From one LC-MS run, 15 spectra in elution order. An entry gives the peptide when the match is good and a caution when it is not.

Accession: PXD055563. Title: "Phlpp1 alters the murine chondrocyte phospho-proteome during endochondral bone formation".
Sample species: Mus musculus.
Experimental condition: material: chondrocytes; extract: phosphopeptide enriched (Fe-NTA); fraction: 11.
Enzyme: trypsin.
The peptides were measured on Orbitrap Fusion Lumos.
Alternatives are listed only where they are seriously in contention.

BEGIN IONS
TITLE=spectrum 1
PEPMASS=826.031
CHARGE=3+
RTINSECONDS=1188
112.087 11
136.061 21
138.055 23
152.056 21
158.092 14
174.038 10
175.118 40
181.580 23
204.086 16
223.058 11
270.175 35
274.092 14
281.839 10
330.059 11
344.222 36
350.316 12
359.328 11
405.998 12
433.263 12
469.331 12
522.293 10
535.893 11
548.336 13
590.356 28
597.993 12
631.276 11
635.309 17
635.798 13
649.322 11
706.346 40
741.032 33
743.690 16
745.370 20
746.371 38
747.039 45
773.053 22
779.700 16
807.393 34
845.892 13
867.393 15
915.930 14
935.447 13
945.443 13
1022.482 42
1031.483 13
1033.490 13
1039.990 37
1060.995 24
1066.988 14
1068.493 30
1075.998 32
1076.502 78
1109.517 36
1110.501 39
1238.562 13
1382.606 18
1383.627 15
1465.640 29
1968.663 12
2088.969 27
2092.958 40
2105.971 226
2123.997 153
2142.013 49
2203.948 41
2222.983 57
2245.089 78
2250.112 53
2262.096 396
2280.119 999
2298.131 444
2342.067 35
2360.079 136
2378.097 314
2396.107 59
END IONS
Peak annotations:
ion	m/z
y1	175.118
y7	649.322
y8	706.346
y9	807.393
y10	935.447
y11	1022.482
y12	1109.517
y13	1238.562
y15	1382.606
b2	590.356
y1-NH3	158.092
y16-H3PO4	1465.640
Imm-R-NH3	112.087
Candidate: (+304.21)-ERS(+79.97)RT(+79.97)GSESSQTGASATSGR
Estimated confidence: 60%
Close rivals: (+304.21)-ERS(+79.97)RTGS(+79.97)ESSQTGASATSGR (25%)
Positional isomers that this scan does not fully resolve.
Organism: Mus musculus
Measured neutral mass: 2475.071 Da

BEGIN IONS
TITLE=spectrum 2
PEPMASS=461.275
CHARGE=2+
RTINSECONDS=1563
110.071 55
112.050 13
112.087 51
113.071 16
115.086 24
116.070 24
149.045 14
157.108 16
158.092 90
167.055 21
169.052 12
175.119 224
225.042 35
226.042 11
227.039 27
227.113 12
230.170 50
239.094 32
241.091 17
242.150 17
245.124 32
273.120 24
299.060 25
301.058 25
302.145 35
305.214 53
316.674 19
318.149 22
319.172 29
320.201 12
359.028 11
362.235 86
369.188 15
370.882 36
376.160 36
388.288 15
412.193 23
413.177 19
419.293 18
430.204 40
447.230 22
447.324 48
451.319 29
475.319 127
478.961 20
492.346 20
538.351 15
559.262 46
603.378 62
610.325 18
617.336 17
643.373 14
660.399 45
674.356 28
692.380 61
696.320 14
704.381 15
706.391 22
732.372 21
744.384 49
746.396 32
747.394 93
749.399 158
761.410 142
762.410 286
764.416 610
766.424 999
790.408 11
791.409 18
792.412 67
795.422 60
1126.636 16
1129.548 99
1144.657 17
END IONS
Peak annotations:
ion	m/z
y1	175.119
y3	319.172
y5	447.230
b1	362.235
b2	475.319
b4	603.378
b5	660.399
y1-H2O	157.108
y1-NH3	158.092
y2-NH3	245.124
y3-NH3	302.145
y5-NH3	430.204
a2	447.324
Imm-R-NH3	112.087
tag ion	305.214
Candidate: (+304.21)-GLGAGSR
Estimated confidence: 98%
Explained intensity: 21%
Organism: Mus musculus
Measured neutral mass: 920.535 Da

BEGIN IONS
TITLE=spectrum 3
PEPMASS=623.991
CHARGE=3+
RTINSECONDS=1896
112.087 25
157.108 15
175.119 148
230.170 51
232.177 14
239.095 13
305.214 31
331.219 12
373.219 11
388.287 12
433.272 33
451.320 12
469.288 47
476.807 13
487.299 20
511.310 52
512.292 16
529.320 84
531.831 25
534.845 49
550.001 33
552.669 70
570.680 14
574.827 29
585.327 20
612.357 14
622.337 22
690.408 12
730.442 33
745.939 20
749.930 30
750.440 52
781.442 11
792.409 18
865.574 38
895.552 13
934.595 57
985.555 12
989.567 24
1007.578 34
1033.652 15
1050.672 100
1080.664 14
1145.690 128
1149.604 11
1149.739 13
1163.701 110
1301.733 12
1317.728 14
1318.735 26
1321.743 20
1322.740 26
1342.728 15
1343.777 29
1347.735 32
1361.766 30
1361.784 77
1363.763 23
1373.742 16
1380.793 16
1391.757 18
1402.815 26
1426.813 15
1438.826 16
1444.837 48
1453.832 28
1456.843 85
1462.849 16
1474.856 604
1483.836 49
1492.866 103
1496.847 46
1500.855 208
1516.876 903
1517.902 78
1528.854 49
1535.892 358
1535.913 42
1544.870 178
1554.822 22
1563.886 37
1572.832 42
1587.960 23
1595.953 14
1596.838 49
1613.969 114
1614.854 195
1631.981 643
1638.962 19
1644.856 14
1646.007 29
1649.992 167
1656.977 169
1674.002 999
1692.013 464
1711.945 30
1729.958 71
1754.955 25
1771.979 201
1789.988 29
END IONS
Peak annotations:
ion	m/z
y1	175.119
y2	331.219
y4	529.320
b1	433.272
b2	865.574
y1-H2O	157.108
y4-H2O	511.310
y4-NH3	512.292
y5-H3PO4	612.357
b3-H3PO4	934.595
b4-H3PO4^2	531.831
b5-H3PO4^2	622.337
Imm-R-NH3	112.087
tag ion	305.214
Candidate: (+304.21)-QK(+304.21)S(+79.97)QT(+79.97)PTRR
Estimated confidence: 90%
Explained intensity: 7%
Organism: Mus musculus
Measured neutral mass: 1868.951 Da

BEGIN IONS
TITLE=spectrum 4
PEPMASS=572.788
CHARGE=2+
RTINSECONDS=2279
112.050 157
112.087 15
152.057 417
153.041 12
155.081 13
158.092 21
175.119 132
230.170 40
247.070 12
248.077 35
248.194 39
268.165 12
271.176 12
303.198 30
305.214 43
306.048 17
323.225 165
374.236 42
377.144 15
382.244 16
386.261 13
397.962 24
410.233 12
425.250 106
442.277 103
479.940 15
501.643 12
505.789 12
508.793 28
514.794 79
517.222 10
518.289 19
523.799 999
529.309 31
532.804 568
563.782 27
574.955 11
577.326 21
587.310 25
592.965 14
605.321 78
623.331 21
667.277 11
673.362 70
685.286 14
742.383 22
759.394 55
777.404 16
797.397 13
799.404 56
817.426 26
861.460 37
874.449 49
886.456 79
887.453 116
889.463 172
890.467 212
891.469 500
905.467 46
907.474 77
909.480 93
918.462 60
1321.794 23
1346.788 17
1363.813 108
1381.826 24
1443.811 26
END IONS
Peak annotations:
ion	m/z
y1	175.119
y4	442.277
y5	529.309
y7	673.362
y1-NH3	158.092
y2-NH3	271.176
y4-NH3	425.250
b3-H3PO4	518.289
b4-H3PO4	605.321
b4-H2O	685.286
b6-H3PO4	759.394
parent-H3PO4^2	523.799
parent-H2O^2	563.782
internal PGL	268.165
Imm-R-NH3	112.087
tag ion	305.214
Candidate: (+304.21)-S(+79.97)GSSPGLR
Estimated confidence: 99%
Explained intensity: 32%
Organism: Mus musculus
Measured neutral mass: 1143.561 Da

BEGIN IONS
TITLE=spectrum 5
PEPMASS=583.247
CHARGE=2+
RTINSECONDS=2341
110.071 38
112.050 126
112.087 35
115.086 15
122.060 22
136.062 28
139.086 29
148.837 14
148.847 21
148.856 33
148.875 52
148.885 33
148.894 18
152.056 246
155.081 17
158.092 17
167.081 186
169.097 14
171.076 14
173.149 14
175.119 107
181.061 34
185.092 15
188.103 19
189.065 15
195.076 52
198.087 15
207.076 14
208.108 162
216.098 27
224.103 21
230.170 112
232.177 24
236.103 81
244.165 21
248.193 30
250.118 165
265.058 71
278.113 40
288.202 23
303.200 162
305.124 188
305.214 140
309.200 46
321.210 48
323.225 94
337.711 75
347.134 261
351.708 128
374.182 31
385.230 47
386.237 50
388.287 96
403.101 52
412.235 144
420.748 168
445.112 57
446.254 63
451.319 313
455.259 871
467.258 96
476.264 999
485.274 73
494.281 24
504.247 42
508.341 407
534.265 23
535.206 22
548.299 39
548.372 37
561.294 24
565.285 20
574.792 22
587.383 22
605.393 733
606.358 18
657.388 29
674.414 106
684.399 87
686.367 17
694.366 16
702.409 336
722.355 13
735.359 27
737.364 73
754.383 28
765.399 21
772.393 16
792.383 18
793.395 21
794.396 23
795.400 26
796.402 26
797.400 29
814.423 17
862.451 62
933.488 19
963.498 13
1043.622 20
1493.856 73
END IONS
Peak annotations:
ion	m/z
y1	451.319
y2	508.341
y3	605.393
y4	772.393
y3-H2O	587.383
y4-H3PO4	674.414
y4-H2O	754.383
y4-H3PO4^2	337.711
y5-H3PO4^2	386.237
parent-H3PO4^2	534.265
tag ion	305.214
Candidate: (+42.01)-SS(+79.97)PS(+79.97)PGK(+304.21)
Estimated confidence: 90%
Close rivals: (+42.01)-S(+79.97)SPS(+79.97)PGK(+304.21) (10%)
Positional isomers that this scan does not fully resolve.
Explained intensity: 22%
Organism: Mus musculus
Measured neutral mass: 1164.479 Da

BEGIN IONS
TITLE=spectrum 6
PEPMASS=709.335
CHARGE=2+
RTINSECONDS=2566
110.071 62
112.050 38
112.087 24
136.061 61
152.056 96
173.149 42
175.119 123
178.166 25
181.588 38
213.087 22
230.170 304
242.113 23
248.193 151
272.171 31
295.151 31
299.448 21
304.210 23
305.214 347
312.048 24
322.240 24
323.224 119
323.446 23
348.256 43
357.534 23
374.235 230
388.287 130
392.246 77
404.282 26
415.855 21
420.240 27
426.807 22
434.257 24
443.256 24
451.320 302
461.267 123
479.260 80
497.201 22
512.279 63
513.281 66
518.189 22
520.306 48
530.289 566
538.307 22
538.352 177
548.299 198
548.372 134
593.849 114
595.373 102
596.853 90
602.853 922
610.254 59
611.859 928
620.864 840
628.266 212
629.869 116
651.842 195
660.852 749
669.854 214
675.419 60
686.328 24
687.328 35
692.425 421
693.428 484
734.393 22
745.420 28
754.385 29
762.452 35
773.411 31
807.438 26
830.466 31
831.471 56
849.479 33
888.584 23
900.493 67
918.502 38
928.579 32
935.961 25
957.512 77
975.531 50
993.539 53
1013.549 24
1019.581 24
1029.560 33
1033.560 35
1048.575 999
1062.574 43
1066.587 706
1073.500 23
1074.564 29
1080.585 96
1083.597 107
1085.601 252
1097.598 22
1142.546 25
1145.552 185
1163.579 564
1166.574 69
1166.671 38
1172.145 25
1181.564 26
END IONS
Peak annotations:
ion	m/z
y1	451.320
y2	538.352
y3	595.373
y4	692.425
b1	392.246
b2-H3PO4	461.267
b3-H3PO4	628.266
tag ion	305.214
Candidate: (+304.21)-SS(+79.97)S(+79.97)PGSK(+304.21)
Estimated confidence: 80%
Close rivals: (+304.21)-S(+79.97)SS(+79.97)PGSK(+304.21) (5%)
Positional isomers that this scan does not fully resolve.
Organism: Mus musculus
Measured neutral mass: 1416.655 Da

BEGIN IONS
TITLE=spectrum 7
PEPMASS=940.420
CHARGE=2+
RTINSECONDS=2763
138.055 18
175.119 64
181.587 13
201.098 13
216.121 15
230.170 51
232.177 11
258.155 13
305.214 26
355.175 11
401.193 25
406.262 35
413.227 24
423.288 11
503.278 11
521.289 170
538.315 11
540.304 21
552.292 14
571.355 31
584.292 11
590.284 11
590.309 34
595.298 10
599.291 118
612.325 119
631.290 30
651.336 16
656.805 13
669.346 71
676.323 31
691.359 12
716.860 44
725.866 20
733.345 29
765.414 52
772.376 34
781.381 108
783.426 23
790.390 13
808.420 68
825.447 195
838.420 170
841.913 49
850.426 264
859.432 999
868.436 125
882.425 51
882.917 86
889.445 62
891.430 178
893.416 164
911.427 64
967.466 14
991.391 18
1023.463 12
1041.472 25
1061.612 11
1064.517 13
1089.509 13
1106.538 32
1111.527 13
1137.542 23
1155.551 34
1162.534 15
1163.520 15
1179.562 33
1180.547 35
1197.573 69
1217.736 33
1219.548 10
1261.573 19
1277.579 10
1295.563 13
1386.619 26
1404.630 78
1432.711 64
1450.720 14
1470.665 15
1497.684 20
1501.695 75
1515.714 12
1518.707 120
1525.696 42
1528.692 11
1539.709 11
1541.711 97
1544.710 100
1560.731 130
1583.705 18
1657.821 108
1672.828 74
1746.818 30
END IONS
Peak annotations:
ion	m/z
y1	175.119
y5	676.323
y7	889.445
b1	406.262
b2	521.289
b6	991.391
y2-CH4SO	258.155
y5-CH4SO	612.325
y7-CH4SO	825.447
y11-H3PO4	1261.573
y11-H3PO4^2	631.290
b2-H2O	503.278
b3-H3PO4	590.309
b4-H3PO4	691.359
b6-H3PO4	893.416
b8-H3PO4	1106.538
parent-H3PO4^2	891.430
tag ion	305.214
Candidate: (+304.21)-TDS(+79.97)TSDGRPAWM(+15.99)R
Estimated confidence: 50%
Close rivals: (+304.21)-TDSTS(+79.97)DGRPAWM(+15.99)R (25%); (+304.21)-TDST(+79.97)SDGRPAWM(+15.99)R (20%)
Positional isomers that this scan does not fully resolve.
Organism: Mus musculus
Measured neutral mass: 1878.825 Da

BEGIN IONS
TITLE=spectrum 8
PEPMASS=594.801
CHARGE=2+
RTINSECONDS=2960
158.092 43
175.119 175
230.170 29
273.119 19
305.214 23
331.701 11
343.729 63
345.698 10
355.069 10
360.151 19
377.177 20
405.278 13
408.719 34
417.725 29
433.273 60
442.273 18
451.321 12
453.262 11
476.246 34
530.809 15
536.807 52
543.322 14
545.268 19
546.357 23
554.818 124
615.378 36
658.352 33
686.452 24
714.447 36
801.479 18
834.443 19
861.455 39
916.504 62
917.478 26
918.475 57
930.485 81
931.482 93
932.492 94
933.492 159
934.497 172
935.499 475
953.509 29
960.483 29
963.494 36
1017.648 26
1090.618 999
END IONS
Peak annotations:
ion	m/z
y1	175.119
y3	377.177
y4	476.246
b1	433.273
b2	546.357
y1-NH3	158.092
y2-NH3	273.119
y3-NH3	360.151
y5-H3PO4	545.268
y6-H3PO4	658.352
b3-H3PO4	615.378
b4-H3PO4	714.447
b5-H3PO4	801.479
b6-H3PO4	916.504
a1	405.278
tag ion	305.214
Candidate: (+304.21)-QLS(+79.97)VSDR
Estimated confidence: 99%
Explained intensity: 18%
Organism: Mus musculus
Measured neutral mass: 1187.587 Da

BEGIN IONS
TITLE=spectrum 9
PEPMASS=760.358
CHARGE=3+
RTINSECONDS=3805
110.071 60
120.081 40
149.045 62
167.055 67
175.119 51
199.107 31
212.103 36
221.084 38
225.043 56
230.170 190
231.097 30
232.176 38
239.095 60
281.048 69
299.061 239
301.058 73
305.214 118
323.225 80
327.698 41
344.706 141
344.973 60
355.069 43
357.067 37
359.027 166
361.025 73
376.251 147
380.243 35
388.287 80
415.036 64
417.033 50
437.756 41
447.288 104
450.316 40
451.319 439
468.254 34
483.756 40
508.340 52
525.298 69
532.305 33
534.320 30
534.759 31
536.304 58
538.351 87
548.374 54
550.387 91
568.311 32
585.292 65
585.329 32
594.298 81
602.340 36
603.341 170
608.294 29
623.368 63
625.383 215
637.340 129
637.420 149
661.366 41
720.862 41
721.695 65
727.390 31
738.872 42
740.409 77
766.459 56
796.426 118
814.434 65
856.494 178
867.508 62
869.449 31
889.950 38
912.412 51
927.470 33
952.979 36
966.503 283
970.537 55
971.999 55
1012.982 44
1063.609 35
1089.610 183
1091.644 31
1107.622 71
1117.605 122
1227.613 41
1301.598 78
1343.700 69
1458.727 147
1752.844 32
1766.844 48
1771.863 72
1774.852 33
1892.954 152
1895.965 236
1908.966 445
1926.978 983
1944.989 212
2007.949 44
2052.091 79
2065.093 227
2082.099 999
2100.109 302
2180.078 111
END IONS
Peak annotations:
ion	m/z
y1	451.319
y2	538.351
y3	625.383
y4	740.409
y5	869.449
y6	966.503
y6^2	483.756
y9	1227.613
b1	376.251
b3-H3PO4	532.305
b4-H3PO4^2	344.706
b8-H3PO4^2	534.759
b9-H3PO4^2	608.294
Imm-F	120.081
tag ion	305.214
Candidate: (+304.21)-ASS(+79.97)RVS(+79.97)GGFPEDSSK(+304.21)
Estimated confidence: 60%
Close rivals: (+304.21)-AS(+79.97)SRVS(+79.97)GGFPEDSSK(+304.21) (40%)
Positional isomers that this scan does not fully resolve.
Organism: Mus musculus
Measured neutral mass: 2278.052 Da

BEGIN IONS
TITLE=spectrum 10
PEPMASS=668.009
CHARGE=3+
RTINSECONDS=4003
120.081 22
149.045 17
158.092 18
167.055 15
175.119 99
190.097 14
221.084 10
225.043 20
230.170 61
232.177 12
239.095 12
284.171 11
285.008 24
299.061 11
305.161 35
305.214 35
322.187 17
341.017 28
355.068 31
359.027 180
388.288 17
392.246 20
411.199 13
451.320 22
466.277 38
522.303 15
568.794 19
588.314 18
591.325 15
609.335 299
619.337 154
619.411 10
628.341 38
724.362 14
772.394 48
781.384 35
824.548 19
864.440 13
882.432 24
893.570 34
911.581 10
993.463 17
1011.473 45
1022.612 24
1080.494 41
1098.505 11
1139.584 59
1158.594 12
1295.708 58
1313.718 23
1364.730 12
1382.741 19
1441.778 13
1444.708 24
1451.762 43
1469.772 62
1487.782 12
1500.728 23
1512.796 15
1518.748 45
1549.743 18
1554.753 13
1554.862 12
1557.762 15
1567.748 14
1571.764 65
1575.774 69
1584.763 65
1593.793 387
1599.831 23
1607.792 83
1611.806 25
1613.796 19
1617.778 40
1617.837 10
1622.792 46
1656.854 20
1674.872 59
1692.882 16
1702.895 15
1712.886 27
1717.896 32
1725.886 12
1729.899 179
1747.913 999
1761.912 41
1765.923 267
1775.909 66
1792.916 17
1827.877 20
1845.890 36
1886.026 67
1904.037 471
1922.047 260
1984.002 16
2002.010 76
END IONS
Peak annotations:
ion	m/z
y1	175.119
y2	322.187
y4	522.303
y5	609.335
y6	724.362
y7	781.384
y8	882.432
y9	1011.473
b1	392.246
b2	824.548
b9	1567.748
y1-NH3	158.092
y2-NH3	305.161
y5-H2O	591.325
y9-H2O	993.463
y10-H3PO4	1080.494
y11-H3PO4	1512.796
b3-H3PO4	893.570
b4-H3PO4	1022.612
b7-H3PO4	1295.708
b8-H3PO4	1382.741
b9-H3PO4	1469.772
b9-H2O	1549.743
parent	2002.010
Imm-F	120.081
tag ion	305.214
Candidate: (+304.21)-SK(+304.21)S(+79.97)ETGDSSIFR
Estimated confidence: 95%
Explained intensity: 19%
Organism: Mus musculus
Measured neutral mass: 2001.005 Da

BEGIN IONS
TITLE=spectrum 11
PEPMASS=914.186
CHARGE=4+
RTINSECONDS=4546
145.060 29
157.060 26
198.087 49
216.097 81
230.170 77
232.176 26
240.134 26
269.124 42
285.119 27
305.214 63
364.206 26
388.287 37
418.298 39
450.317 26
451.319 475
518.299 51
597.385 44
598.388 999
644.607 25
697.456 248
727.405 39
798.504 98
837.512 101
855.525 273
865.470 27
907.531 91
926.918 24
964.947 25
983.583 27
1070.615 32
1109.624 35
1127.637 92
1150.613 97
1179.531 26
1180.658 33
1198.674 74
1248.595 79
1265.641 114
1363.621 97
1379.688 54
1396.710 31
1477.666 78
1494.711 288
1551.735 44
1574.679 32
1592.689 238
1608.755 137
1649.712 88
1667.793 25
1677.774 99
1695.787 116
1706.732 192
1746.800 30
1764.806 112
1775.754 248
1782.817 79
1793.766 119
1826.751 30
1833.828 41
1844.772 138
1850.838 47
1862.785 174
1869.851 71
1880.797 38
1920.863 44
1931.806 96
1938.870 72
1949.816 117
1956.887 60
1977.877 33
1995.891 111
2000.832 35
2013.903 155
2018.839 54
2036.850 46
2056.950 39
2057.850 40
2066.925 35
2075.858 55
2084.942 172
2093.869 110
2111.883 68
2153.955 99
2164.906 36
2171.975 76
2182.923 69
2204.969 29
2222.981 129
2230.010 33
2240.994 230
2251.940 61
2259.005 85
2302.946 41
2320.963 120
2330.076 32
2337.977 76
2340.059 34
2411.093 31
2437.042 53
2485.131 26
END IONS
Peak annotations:
ion	m/z
y1	451.319
y2	598.388
y3	697.456
y4	798.504
y5	855.525
y6	983.583
y7	1070.615
y8	1127.637
y9	1198.674
b1	418.298
b7	1248.595
b8	1363.621
b9	1477.666
b10	1592.689
b11	1649.712
b12	1706.732
b13	1793.766
b14	1880.797
b17	2111.883
b18	2182.923
y5-H2O	837.512
y8-H2O	1109.624
y9-H2O	1180.658
y12-H2O^2	727.405
b5-H3PO4	907.531
b6-H3PO4^2	518.299
b7-H3PO4	1150.613
b8-H3PO4	1265.641
b9-H3PO4	1379.688
b10-H3PO4	1494.711
b10-H2O	1574.679
b11-H3PO4	1551.735
b12-H3PO4	1608.755
b13-H3PO4	1695.787
b13-H2O	1775.754
b14-H3PO4	1782.817
b14-H2O	1862.785
b15-H3PO4	1869.851
b15-H2O	1949.816
b16-H3PO4	1956.887
b16-H2O	2036.850
b17-H3PO4	2013.903
b17-H2O	2093.869
b18-H3PO4	2084.942
b18-H2O	2164.906
b19-H3PO4	2171.975
b19-H2O	2251.940
b20-H3PO4	2259.005
b21-H3PO4^2	1179.531
internal GS	145.060
internal SQ-H2O	198.087
internal SQ	216.097
tag ion	305.214
Candidate: (+304.21)-LTRYS(+79.97)QDDNDGGSSSSGASSVAGSQGTVFK(+304.21)
Estimated confidence: 70%
Close rivals: (+304.21)-LT(+79.97)RYSQDDNDGGSSSSGASSVAGSQGTVFK(+304.21) (30%)
Positional isomers that this scan does not fully resolve.
Measured neutral mass: 3652.715 Da

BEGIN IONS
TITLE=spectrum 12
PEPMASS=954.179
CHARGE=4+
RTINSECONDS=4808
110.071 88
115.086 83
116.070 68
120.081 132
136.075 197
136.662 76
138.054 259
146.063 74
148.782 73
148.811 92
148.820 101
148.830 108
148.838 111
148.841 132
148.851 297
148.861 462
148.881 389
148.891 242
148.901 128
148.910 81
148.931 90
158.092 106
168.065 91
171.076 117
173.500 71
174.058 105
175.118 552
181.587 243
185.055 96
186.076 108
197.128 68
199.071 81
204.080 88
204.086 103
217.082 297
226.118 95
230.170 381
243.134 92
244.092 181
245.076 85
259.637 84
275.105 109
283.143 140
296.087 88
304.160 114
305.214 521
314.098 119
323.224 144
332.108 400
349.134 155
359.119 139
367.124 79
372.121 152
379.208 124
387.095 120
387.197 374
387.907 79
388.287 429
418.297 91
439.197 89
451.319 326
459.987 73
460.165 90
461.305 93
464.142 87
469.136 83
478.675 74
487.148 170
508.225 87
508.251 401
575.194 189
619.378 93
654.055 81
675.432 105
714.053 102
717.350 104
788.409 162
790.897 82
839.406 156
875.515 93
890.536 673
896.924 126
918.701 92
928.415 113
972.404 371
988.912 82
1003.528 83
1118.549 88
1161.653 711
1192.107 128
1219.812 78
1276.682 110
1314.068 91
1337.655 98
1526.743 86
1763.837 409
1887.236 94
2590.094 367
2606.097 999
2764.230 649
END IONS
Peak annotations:
ion	m/z
y1	175.118
y3	387.197
y5	890.536
y8	1161.653
y9	1276.682
b1	174.058
b2	275.105
y1-NH3	158.092
y14-H3PO4	1763.837
b3-H2O	372.121
b4-H2O	487.148
a1	146.063
tag ion	305.214
Candidate: (+42.01)-MTDDQDC(+57.02)AAELEK(+304.21)VDS(+79.97)SSEDGVDAK(+304.21)PDR
Estimated confidence: 35%
Close rivals: (+42.01)-MT(+79.97)DDQDC(+57.02)AAELEK(+304.21)VDSSSEDGVDAK(+304.21)PDR (25%); (+42.01)-MTDDQDC(+57.02)AAELEK(+304.21)VDSS(+79.97)SEDGVDAK(+304.21)PDR (20%); (+42.01)-MTDDQDC(+57.02)AAELEK(+304.21)VDSSS(+79.97)EDGVDAK(+304.21)PDR (10%)
Positional isomers that this scan does not fully resolve.
Organism: Mus musculus
Measured neutral mass: 3812.687 Da

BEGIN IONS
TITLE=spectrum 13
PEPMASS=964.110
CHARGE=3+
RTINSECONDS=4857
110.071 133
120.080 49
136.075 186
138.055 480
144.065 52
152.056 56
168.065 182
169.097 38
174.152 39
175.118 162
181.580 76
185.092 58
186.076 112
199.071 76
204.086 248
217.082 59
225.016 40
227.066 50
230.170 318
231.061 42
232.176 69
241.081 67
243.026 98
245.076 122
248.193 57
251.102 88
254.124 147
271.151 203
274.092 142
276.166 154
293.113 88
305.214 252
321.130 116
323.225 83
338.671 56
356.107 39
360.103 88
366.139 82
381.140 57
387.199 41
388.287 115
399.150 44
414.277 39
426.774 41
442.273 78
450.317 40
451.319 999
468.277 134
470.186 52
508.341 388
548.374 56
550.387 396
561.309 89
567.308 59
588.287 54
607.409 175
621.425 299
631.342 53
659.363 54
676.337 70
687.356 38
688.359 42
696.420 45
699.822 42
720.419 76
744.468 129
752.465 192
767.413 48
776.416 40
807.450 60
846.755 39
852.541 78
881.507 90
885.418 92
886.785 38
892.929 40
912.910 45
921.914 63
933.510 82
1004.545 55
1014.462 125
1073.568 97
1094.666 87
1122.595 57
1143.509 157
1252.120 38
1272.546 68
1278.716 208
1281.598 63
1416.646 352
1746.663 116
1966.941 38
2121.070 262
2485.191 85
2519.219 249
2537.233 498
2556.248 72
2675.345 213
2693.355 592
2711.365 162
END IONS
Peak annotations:
ion	m/z
y1	175.118
y2	276.166
y4	561.309
y5	676.337
y5^2	338.671
b2	852.541
b2^2	426.774
b4	1094.666
b5^2	631.342
y3-H2O	387.199
y12-H3PO4	1416.646
b6-H3PO4	1278.716
tag ion	305.214
Candidate: (+304.21)-K(+304.21)DELS(+79.97)DWS(+79.97)LAGEDDRETR
Estimated confidence: 90%
Explained intensity: 13%
Organism: Mus musculus
Measured neutral mass: 2889.308 Da

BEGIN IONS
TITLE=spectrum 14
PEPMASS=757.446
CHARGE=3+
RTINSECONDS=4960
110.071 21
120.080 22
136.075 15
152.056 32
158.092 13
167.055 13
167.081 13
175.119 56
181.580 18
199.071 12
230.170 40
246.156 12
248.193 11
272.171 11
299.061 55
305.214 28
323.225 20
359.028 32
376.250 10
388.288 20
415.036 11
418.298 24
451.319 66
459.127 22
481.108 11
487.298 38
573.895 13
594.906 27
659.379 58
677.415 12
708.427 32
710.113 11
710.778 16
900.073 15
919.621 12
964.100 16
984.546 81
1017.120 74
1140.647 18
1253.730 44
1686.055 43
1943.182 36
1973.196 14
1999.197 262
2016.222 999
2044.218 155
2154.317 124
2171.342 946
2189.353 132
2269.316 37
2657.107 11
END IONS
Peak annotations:
ion	m/z
y1	175.119
y2	246.156
y4	487.298
y9	984.546
y10	1140.647
y11	1253.730
y1-NH3	158.092
b3-H3PO4	919.621
b5-H3PO4^2	594.906
b10-H3PO4	1686.055
b11-H3PO4^2	900.073
b12-H3PO4^2	964.100
tag ion	305.214
Candidate: (+304.21)-K(+304.21)LS(+79.97)LRPTVAELQAR
Estimated confidence: 90%
Explained intensity: 11%
Organism: Mus musculus
Measured neutral mass: 2269.316 Da

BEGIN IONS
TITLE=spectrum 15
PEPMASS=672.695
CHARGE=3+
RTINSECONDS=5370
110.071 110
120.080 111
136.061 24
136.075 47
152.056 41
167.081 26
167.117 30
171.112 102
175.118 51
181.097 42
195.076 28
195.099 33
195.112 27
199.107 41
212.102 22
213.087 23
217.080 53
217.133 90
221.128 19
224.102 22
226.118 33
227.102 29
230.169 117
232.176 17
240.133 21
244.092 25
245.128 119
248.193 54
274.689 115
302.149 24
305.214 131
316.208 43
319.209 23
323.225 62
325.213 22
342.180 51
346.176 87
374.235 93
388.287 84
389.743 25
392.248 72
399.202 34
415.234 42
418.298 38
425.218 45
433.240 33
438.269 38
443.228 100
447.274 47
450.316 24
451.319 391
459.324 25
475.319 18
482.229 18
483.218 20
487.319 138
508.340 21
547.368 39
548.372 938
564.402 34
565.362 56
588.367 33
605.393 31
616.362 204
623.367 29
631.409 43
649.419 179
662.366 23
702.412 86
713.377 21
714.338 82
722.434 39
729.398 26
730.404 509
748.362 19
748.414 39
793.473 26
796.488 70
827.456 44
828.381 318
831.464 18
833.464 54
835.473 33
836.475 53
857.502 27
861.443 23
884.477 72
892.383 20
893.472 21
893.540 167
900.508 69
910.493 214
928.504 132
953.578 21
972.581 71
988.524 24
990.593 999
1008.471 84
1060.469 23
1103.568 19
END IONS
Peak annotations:
ion	m/z
y1	451.319
y2	548.372
y2^2	274.689
y3	649.419
y3^2	325.213
y4	796.488
y5	893.540
y5^2	447.274
y6	990.593
b3	714.338
b4	828.381
y3-H2O	631.409
y3-H2O^2	316.208
y4-H2O^2	389.743
y5-H2O^2	438.269
y6-H2O	972.581
b2-H3PO4	487.319
b3-H3PO4	616.362
b4-H3PO4	730.404
b5-H3PO4	827.456
b6-H3PO4	928.504
b6-H2O	1008.471
internal PP-CO	167.117
internal PT-CO	171.112
internal PT-H2O	181.097
internal PP	195.112
internal PT	199.107
internal NP	212.102
internal PF-CO	217.133
internal EN	244.092
internal PF	245.128
internal PPF	342.180
internal PFT	346.176
internal TPPF	443.228
Imm-F	120.080
tag ion	305.214
Candidate: (+304.21)-S(+79.97)LENPTPPFTPK(+304.21)
Estimated confidence: 99%
Explained intensity: 68%
Organism: Mus musculus
Measured neutral mass: 2015.063 Da